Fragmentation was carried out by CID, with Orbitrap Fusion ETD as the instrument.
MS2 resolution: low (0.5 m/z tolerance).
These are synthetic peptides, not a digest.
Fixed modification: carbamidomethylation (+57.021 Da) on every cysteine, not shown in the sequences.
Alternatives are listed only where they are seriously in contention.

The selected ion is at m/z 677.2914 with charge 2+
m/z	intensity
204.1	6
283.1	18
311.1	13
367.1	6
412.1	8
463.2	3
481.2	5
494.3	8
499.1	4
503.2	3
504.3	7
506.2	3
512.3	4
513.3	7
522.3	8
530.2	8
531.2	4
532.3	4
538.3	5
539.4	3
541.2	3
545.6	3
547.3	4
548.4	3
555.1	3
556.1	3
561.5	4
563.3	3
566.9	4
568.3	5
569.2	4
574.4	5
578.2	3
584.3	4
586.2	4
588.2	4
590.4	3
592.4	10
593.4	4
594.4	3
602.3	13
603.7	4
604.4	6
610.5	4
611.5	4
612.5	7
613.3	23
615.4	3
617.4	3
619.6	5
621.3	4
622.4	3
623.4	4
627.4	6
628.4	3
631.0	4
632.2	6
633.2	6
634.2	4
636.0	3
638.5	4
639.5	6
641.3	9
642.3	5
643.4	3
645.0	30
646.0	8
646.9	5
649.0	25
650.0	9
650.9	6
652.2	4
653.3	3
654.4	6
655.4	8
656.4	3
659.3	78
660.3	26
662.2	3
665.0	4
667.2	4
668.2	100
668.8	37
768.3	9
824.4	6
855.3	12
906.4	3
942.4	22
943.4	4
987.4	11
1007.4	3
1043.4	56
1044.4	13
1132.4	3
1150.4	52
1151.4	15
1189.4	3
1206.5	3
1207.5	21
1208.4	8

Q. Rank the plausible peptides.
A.
1) FYTSSTHYYGQ (near certain, 99%)

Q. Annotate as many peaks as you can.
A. 204.1 (y2 +GQ) | 367.1 (y3 +Y) | 530.2 (y4 +Y) | 667.2 (y5 +H) | 768.3 (y6 +T) | 855.3 (y7 +S) | 942.4 (y8 +S) | 1043.4 (y9 +T) | 1206.5 (y10 +Y) | 311.1 (b2 +FY) | 412.1 (b3 +T) | 499.1 (b4 +S) | 586.2 (b5 +S) | 824.4 (b7 +TH) | 987.4 (b8 +Y) | 1150.4 (b9 +Y) | 1207.5 (b10 +G) | 481.2 (b4-H2O) | 568.3 (b5-H2O) | 1132.4 (b9-H2O) | 283.1 (a2) | 659.3 (a6) | 668.2 (prec-H2O++) | 943.4 (y8 13C) | 1044.4 (y9 13C) | 1151.4 (b9 13C) | 1208.4 (b10 13C)

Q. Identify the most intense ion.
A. You are looking at prec-H2O++ at m/z 668.2, which corresponds to the whole peptide after loss of water.

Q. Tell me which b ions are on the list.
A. b2, b3, b4, b5, b7, b8, b9 and b10.

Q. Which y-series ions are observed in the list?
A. y2, y3, y4, y5, y6, y7, y8, y9 and y10.

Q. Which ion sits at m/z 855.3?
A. At m/z 855.3: y7, corresponding to the last 7 residues (STHYYGQ), charge 1+.